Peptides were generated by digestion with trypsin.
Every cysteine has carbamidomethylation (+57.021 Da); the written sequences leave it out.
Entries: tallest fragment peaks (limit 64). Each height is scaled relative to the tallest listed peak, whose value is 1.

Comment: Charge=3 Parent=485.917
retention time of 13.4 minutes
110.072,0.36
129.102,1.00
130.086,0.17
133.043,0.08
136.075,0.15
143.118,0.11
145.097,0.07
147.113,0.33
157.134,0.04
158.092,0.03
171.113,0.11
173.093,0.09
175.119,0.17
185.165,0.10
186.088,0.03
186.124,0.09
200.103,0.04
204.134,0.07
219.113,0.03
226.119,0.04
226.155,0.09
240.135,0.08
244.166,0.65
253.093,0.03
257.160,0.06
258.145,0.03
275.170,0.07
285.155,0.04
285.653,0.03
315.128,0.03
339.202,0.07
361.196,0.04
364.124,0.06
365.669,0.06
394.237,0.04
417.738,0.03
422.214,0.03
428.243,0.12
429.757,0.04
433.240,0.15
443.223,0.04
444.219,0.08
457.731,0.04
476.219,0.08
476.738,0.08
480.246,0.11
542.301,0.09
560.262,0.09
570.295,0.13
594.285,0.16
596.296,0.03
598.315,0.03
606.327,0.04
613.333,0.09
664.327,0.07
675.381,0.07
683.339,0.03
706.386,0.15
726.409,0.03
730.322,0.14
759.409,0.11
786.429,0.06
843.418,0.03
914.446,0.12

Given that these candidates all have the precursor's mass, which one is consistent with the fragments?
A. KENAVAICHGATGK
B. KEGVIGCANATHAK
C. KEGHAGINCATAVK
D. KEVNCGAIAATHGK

(A)
Per candidate, the matched b and y ions number 17 for A, 3 for B, 3 for C and 4 for D.

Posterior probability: 0.98
Matched peaks: y1-H2O 129.102; imm. H 110.072; y1 147.113; y1-NH3 130.086; y5 433.240; y7 730.322; y6 570.295; y9 914.446; precursor-NH3^3 480.246; b5 542.301; b6 613.333; y2-H2O 186.124; imm. C(cam) 133.043; b2-H2O 240.135; y13^2 664.327; y2 204.134; y7^2 365.669; y9^2 457.731; int(NAV) 285.155; b4 443.223; int(ENA) 315.128; b6-NH3 596.296; y8 843.418; b2 258.145; y6^2 285.653; y8^2 422.214; b7 726.409